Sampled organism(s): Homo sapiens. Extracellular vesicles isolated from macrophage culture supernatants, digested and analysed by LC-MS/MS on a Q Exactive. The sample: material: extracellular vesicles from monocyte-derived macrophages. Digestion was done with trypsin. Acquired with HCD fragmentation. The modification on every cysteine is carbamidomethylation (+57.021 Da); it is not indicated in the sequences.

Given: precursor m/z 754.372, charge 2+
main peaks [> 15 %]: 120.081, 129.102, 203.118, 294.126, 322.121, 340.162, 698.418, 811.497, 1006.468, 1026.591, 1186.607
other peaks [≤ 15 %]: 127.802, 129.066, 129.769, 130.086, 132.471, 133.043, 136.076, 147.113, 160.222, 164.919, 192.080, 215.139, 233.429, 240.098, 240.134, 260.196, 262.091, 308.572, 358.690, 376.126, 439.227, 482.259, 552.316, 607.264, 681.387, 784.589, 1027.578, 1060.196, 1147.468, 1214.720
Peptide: [Carbamyl]-FMCSQLPNQVLK
How sure: 0.99
Modified residues: carbamylation on the N-terminus; Elemental formula: C65H106N18O19S2; Share of listed intensity explained: 64%; Backbone bonds with an ion: 6 of 11; Precursor neutral mass: 1506.729 Da; Residues the ladder does not order: F1-M2, S4-Q5, P7-V10
Ion assignments:
- 147.113: y1+
- 260.196: y2+
- 698.418: y6+
- 811.497: y7+
- 1026.591: y9+
- 1186.607: y10+
- 322.121: b2+
- 129.102: y1-H2O+
- 130.086: y1-NH3+
- 681.387: y6-NH3+
- 294.126: a2+
- 340.162: int(PNQ)
- 376.126: int(CSQ)
- 439.227: int(PNQV)
- 552.316: int(PNQVL)
- 120.081: imm(F)
- 133.043: imm(C(cam))